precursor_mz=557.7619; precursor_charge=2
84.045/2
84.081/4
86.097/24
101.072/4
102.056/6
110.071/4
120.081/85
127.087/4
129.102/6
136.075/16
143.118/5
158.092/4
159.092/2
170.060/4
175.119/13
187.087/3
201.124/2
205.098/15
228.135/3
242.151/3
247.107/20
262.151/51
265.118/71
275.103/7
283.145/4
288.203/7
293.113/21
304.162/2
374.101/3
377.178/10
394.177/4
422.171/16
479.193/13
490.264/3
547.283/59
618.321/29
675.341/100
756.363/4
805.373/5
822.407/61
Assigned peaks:
ion	m/z
y1+	175.12
y2+	262.15
y3+	377.18
y4+	490.26
y5+	547.28
y6+	618.32
y7+	675.34
y8+	822.41
b2+	293.11
y1-NH3+	158.09
b2-H2O+	275.10
b3-H2O+	422.17
b4-H2O+	479.19
a1+	102.06
a2+	265.12
FG internal	205.10
AGL internal	242.15
imm E-H2O	84.05
imm L/I	86.10
imm F	120.08
imm Y	136.08
Best match: EYFGAGLDSR [very high]
Molecular formula: C49H71N13O17
Monoisotopic mass: 1113.5091 Da
Precursor error: +0.1 ppm
Intensity explained: 87%
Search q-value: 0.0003
Protein match: Glutamyl-tRNA(Gln) amidotransferase subunit A (gatA, Q9HVT8)
Residues: 264-273

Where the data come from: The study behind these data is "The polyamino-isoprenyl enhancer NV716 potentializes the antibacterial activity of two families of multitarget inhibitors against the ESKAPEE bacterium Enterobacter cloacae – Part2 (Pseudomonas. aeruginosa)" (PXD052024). The analysed material came from Pseudomonas aeruginosa BWHPSA046. Sample details: strain: PAO1; material: total cell lysate; extract: streptavidin enrichment of desthiobiotin-clicked proteins. Proteins were cut into peptides with trypsin. Instrument of acquisition: Q Exactive Plus. The software merged each recognised isotope cluster into one peak at charge 1.